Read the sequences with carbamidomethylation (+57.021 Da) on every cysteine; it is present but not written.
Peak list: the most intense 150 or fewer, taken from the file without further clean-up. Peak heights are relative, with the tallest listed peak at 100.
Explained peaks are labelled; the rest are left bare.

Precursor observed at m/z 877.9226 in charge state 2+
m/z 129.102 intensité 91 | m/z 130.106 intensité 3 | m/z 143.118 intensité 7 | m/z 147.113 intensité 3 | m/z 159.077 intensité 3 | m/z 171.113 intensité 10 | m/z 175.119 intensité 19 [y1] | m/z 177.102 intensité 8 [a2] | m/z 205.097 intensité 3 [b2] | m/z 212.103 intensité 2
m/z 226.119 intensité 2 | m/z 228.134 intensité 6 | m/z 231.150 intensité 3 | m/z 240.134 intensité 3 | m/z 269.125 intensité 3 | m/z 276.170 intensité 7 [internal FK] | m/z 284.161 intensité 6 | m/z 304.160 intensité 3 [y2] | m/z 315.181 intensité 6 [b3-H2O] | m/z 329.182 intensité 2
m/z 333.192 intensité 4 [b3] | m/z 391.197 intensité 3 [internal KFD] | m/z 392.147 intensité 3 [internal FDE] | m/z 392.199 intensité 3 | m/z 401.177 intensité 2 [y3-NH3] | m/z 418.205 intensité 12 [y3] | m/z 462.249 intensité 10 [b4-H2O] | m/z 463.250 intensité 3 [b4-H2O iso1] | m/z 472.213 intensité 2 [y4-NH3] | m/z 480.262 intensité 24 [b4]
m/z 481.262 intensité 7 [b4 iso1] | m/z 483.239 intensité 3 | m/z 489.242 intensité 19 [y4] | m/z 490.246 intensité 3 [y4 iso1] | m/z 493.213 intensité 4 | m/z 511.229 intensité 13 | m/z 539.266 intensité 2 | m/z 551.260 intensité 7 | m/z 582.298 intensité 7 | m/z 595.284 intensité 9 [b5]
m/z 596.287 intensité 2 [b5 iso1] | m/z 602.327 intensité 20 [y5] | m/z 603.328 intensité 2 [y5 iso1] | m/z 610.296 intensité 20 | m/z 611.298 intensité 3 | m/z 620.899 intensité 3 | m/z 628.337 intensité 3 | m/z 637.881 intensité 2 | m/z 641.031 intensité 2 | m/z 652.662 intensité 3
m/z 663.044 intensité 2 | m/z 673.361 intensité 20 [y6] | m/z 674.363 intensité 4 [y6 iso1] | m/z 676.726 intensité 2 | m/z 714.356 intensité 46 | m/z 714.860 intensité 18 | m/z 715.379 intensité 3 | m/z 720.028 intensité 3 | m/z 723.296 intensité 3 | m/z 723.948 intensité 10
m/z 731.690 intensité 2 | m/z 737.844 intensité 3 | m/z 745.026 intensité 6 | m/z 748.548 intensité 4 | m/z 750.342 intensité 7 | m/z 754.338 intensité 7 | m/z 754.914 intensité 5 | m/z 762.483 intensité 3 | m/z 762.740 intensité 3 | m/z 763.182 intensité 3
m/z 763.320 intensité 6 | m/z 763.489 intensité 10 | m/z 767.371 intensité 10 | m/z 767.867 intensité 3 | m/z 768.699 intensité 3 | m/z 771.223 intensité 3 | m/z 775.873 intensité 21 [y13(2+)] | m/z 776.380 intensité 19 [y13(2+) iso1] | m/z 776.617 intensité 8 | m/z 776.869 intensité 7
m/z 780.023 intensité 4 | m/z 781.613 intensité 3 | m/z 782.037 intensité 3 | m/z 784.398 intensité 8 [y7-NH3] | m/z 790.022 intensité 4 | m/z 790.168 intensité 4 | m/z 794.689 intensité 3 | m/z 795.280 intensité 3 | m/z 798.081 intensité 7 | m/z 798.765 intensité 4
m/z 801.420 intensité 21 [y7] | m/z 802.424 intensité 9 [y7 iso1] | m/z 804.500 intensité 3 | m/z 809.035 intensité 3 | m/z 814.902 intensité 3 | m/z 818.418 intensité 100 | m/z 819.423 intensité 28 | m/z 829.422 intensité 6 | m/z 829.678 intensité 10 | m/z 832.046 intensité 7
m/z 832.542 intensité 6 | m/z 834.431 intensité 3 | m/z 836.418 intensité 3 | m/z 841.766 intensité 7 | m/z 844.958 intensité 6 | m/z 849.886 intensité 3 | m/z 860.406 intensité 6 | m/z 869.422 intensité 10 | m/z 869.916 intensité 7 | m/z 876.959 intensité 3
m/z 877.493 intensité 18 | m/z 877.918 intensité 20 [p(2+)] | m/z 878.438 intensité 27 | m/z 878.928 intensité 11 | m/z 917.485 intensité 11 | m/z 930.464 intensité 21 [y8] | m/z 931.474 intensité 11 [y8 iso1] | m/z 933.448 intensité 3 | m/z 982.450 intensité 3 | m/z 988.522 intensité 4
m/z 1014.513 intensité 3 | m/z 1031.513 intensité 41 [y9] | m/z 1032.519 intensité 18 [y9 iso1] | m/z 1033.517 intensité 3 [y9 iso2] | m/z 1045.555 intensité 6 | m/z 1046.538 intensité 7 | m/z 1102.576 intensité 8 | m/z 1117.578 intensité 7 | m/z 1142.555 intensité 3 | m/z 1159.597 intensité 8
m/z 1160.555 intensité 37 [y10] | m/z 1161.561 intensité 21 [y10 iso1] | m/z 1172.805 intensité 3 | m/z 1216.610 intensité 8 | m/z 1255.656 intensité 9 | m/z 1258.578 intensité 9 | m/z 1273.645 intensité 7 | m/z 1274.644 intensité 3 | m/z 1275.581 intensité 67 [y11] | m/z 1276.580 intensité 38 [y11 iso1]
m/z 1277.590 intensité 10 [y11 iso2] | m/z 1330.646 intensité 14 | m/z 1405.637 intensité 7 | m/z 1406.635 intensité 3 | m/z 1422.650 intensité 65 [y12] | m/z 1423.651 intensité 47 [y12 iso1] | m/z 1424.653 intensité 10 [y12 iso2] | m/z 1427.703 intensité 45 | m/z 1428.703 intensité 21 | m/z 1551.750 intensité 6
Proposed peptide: GFKFDETEQALANER
Confidence: near certain, 99%
Other candidates: n/a
Mods: none | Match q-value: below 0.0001 | Protein match: Probable ATP-dependent RNA helicase DDX46 (DDX46, Q7L014) | Protein's organism: Homo sapiens | Observed mass: 1753.831 Da | Residues the ladder does not order: G1-F2

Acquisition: The biological material was derived from Homo sapiens. Recorded for this sample: strain: HEK293T; material: cells; treatment: paclitaxel (mitotic arrest); time: mitosis; medium: DMEM with 10% fetal bovine serum; extract: anti-FLAG immunoprecipitation, in-gel digest. Digest: trypsin. Fragment spectra were generated by HCD and measured on Q Exactive HF.